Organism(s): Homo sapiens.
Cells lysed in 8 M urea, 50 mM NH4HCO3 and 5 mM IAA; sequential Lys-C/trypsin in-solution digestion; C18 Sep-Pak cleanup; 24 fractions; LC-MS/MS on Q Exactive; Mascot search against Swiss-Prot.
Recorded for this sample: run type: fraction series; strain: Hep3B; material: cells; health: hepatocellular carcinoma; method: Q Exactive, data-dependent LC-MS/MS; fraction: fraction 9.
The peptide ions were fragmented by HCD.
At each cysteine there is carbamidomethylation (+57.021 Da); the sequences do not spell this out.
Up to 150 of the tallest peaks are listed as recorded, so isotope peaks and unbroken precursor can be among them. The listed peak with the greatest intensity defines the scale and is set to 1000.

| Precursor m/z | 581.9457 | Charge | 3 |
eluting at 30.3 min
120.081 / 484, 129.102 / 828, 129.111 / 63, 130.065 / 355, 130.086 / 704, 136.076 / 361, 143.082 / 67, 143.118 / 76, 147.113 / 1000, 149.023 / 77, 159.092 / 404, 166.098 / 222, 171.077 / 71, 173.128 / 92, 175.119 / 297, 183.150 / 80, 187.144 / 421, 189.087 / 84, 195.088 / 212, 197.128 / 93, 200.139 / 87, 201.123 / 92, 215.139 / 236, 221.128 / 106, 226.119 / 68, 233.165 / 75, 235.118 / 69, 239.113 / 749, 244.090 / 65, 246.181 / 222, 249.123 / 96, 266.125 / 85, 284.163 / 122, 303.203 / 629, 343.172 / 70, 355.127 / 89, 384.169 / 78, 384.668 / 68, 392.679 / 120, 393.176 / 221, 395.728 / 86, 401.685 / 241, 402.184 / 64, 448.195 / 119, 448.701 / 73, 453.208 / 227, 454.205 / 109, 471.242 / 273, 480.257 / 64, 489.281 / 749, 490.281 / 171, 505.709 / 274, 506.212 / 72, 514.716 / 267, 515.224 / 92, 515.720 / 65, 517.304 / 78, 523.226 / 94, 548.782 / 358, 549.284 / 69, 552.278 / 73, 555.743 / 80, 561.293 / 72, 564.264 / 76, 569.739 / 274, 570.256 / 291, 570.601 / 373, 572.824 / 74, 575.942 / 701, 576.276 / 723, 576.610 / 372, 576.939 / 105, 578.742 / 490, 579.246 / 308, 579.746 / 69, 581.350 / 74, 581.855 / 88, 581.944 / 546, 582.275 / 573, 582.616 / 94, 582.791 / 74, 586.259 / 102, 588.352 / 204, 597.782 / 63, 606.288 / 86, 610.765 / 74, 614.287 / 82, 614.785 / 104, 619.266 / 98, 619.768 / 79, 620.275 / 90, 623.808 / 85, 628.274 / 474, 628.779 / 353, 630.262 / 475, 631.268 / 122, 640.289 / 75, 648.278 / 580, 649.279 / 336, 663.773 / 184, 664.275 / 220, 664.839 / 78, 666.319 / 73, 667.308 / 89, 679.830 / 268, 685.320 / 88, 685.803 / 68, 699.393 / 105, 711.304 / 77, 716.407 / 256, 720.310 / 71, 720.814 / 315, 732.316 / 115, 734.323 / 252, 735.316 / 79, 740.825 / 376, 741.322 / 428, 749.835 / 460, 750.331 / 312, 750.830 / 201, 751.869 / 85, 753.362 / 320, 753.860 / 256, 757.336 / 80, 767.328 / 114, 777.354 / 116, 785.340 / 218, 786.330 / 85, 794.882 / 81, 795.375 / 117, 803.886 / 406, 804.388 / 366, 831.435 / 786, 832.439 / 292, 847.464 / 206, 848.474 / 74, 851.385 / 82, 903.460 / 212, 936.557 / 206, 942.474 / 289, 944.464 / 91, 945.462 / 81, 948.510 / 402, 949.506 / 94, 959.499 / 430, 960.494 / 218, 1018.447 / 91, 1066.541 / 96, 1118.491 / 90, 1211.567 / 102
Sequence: HTFFDHQDQVWGVK [0.99]
Mods: none
Chemical formula: C81H110N22O22
Explained intensity: 68%
Cleavages seen: 13 of 13
Protein: Superkiller complex protein 8 (SKIC8, Q9GZS3)
Position in protein: 268-281
Precursor neutral mass: 1742.815 Da
Marked peaks:
- y1 +K, 147.113
- y2 +V, 246.181
- y3 +G, 303.203
- y4 +W, 489.281
- y5 +V, 588.352
- y6 +Q, 716.407
- y7 +D, 831.435
- y8 +Q, 959.499
- y8++, 480.257
- y9++ +H, 548.782
- y10 +D, 1211.567
- y10++, 606.288
- y11++ +F, 679.830
- y12++ +F, 753.362
- y13++ +T, 803.886
- b2 +HT, 239.113
- b5 +FFD, 648.278
- b6 +H, 785.340
- b6++, 393.176
- b8++ +QD, 514.716
- b9++ +Q, 578.742
- b10++ +V, 628.274
- b12++ +WG, 749.835
- y1-H2O, 129.102
- y1-NH3, 130.086
- y6-NH3, 699.393
- y8-NH3, 942.474
- y8-H2O++, 471.242
- y10-NH3++, 597.782
- y13-H2O++, 794.882
- y13-NH3++, 795.375
- b5-H2O, 630.262
- b6-H2O, 767.328
- b6-H2O++, 384.169
- b7-H2O++, 448.195
- b8-H2O++, 505.709
- b9-H2O++, 569.739
- b10-H2O++, 619.266
- b12-H2O++, 740.825
- b12-NH3++, 741.322
- parent-H2O+++, 575.942
- parent+++, 581.944
- TF-CO internal, 221.128
- QD internal, 244.090
- TF internal, 249.123
- HQ internal, 266.125
- F immonium, 120.081
- W immonium, 159.092
- b6-H2O++ isotope, 384.668
- b7-H2O++ isotope, 448.701
- y4 isotope, 490.281
- b8-H2O++ isotope, 506.212
- y9++ isotope, 549.284
- parent-H2O+++ isotope, 576.276
- parent-H2O+++ 2nd isotope, 576.610
- parent-H2O+++ 3rd isotope, 576.939
- b9++ isotope, 579.246
- b9++ 2nd isotope, 579.746
- parent+++ isotope, 582.275
- b10-H2O++ isotope, 619.768
- b10-H2O++ 2nd isotope, 620.275
- b10++ isotope, 628.779
- b5-H2O isotope, 631.268
- b5 isotope, 649.279
- b12++ isotope, 750.331
- b12++ 2nd isotope, 750.830
- y12++ isotope, 753.860
- y13++ isotope, 804.388
- y7 isotope, 832.439
- y8 isotope, 960.494